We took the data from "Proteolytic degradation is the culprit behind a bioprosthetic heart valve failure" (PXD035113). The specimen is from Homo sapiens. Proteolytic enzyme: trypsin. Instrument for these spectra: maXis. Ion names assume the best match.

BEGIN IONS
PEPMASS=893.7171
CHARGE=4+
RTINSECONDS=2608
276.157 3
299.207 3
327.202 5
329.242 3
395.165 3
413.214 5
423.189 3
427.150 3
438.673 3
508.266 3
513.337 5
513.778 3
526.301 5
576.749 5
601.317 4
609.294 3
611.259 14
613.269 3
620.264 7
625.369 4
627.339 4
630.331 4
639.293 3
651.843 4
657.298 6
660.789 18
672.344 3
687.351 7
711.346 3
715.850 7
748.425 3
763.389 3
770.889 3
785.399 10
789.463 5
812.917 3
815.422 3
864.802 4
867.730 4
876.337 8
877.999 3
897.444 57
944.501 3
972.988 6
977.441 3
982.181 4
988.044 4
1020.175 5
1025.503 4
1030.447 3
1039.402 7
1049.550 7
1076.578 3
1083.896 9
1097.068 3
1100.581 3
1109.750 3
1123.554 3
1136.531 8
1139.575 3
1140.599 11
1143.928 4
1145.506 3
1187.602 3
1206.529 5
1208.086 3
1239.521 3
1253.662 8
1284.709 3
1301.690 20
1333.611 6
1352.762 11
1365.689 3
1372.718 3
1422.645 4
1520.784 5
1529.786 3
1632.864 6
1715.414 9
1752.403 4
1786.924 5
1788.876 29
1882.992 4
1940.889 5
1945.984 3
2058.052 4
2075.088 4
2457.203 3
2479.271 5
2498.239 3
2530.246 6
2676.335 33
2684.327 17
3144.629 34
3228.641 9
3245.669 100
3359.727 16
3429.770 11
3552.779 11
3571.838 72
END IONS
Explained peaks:
789.463 → y6
1301.690 → y11
1372.718 → y12
1632.864 → y14
2075.088 → y18
3144.629 → y28
3245.669 → y29
3429.770 → y31
1715.414 → y31^2
1143.928 → y31^3
327.202 → b4
1100.581 → b21^2
625.369 → y5-NH3
1187.602 → y10-NH3
2058.052 → y18-NH3
1520.784 → y27-NH3^2
3228.641 → y29-NH3
299.207 → a4
First choice: AAAITSDILEALGRDGHFTLFAPTNEAFEKLPR, strong
PTMs: none | Calculated mass: 3570.8471 Da | Matched intensity: 28% | Bond coverage: 8 of 32 | Protein: Periostin (POSTN, Q15063) | Position in protein: 252-284 | Species: Homo sapiens | Residues the ladder does not order: A3-I4, S6-D15, G16-T19, L20-F21, P23-A27, F28-R33